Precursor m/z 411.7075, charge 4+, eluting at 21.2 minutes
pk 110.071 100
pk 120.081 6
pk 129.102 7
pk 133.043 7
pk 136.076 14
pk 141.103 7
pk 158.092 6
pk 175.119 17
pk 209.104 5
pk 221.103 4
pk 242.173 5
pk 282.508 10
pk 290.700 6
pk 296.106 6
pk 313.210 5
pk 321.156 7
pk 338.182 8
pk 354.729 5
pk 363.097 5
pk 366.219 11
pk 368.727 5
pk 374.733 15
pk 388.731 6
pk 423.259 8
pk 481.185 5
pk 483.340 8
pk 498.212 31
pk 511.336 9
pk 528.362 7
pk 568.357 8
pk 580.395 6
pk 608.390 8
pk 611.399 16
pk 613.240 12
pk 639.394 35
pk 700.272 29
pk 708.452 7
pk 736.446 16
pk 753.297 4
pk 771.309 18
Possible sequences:
- PALRGLQHASDC[Carbamidomethyl]YR [very strong, 99%]
Elemental formula: C69H110N24O21S
Order taken from the database: P1-L6
Explained peaks: [(110.07, "H immonium"), (498.21, "y3"), (700.27, "y5"), (771.31, "y6"), (175.12, "y1"), (736.45, "b7"), (136.08, "Y immonium"), (613.24, "y4"), (608.39, "b6"), (338.18, "y2"), (708.45, "a7"), (321.16, "y2-NH3"), (141.10, "a2"), (133.04, "C(cam) immonium"), (158.09, "y1-NH3"), (580.40, "a6"), (368.73, "b7 2+"), (481.19, "y3-NH3"), (209.10, "internal HA"), (363.10, "internal SDC[Carbamidomethyl]"), (753.30, "y6-H2O")]

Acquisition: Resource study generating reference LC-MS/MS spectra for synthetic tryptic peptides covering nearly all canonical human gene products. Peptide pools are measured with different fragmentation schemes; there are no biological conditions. Fragmentation method: HCD. The peptides are synthetic standards.